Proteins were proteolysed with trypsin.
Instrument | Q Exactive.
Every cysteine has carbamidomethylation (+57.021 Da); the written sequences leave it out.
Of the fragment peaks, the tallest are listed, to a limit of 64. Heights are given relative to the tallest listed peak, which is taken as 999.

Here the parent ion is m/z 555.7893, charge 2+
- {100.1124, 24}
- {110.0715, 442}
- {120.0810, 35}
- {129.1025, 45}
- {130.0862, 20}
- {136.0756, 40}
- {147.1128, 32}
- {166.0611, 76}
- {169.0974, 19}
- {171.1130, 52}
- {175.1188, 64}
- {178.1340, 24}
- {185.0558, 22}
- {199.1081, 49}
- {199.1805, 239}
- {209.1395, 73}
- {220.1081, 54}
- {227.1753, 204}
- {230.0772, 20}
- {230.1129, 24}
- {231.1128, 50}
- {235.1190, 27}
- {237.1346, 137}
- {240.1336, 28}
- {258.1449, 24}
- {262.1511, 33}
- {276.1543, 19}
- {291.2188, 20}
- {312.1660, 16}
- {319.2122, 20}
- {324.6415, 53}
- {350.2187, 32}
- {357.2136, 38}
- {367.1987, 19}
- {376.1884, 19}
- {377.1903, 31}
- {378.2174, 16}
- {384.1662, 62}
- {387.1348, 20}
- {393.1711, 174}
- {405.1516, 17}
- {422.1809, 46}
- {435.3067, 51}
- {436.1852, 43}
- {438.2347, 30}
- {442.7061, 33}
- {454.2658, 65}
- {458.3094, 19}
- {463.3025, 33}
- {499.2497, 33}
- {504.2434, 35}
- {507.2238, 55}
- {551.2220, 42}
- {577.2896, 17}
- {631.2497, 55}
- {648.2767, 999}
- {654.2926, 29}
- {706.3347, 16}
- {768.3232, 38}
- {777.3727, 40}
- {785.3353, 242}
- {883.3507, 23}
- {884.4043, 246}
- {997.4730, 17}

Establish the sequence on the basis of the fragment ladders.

From precursor m/z 555.7893 and charge 2+, the neutral mass comes to 1109.564 Da.

y ions read from the C-terminal end; the starting point is water plus a proton (19.018):
y1 175.1188: +156.1010 = R
y2 262.1511: +87.0323 = S
y3 422.1809: +160.0298 = C(+57.02)
y4 551.2220: +129.0411 = E
y5 648.2767: +97.0547 = P
y6 785.3353: +137.0586 = H
y7 884.4043: +99.0690 = V
Mass difference, last y ion to MH+: 226.17 = perhaps L/I + L/I

Take a proton (1.007) as the start and read the b series from the N-terminus:
b2 227.1753: +226.1680 = perhaps L/I + L/I
b4 463.3025: +236.1272 = a mass that would fit H + V

What the steps support is (226.1680 Da)VHPECSR; they leave the rest open.

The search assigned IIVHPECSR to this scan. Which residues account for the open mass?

226.1680 Da is II, whose residues add up to 226.168.
The whole peptide comes to 1109.565 Da, against 1109.564 measured.

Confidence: very high
Explained peaks: imm. H = 110.0715, y1 = 175.1188, a2 = 199.1805, int. VH-CO = 209.1395, b2 = 227.1753, int. HP = 235.1190, int. VH = 237.1346, y2 = 262.1511, y5++ = 324.6415, int. IVH = 350.2187, y6-H2O++ = 384.1662, int. PEC = 387.1348, y6++ = 393.1711, y3-NH3 = 405.1516, y3 = 422.1809, a4 = 435.3067, y7++ = 442.7061, b4 = 463.3025, y8++ = 499.2497, y4 = 551.2220, y5-NH3 = 631.2497, y5 = 648.2767, y6 = 785.3353, y7 = 884.4043